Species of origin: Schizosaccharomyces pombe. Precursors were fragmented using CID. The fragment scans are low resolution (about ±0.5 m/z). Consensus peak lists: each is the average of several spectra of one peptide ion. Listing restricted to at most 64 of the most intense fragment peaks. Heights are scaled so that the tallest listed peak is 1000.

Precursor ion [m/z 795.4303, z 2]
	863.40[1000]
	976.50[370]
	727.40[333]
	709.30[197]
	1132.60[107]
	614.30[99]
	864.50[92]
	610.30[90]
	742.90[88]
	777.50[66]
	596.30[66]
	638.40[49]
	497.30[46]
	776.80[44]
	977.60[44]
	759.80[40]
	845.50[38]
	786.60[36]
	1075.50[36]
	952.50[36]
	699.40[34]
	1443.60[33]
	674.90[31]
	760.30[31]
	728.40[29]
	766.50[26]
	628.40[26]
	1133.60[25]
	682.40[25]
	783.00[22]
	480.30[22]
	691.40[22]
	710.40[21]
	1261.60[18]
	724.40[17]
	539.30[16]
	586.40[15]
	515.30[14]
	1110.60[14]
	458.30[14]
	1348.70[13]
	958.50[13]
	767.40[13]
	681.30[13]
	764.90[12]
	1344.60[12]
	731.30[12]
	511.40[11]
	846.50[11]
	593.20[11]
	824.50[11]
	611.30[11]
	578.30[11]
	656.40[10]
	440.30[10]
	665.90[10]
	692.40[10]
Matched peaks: 480.30 [y4], 638.40 [y6 +GT], 709.30 [y7 +A], 766.50 [y8 +G], 863.40 [y9 +P], 976.50 [y10 +L], 1075.50 [y11 +V], 1132.60 [y12 +G], 674.90 [y14(2+) +SE], 759.80 [y16(2+) +AV], 614.30 [b7], 727.40 [b8 +L], 952.50 [b11 +PGA], 1344.60 [b15], 1443.60 [b16 +V], 691.40 [y7-18], 845.50 [y9-18], 497.30 [b6-18], 596.30 [b7-18], 699.40 [a8], 786.60 [precursor-18(2+)], 710.40 [y7 iso1], 728.40 [b8 iso1], 767.40 [y8 iso1], 846.50 [y9-18 iso1], 864.50 [y9 iso1], 977.60 [y10 iso1], 1133.60 [y12 iso1]
Likeliest peptide: AAVSEGVLPGAGTSFVK, very strong
PTMs: none | Calculated mass: 1588.8461 Da | Share of listed intensity explained: 81% | Species: Schizosaccharomyces pombe | Order not fixed by the main ion series: A2-V3, S4-E5, G12-T13, S14-F15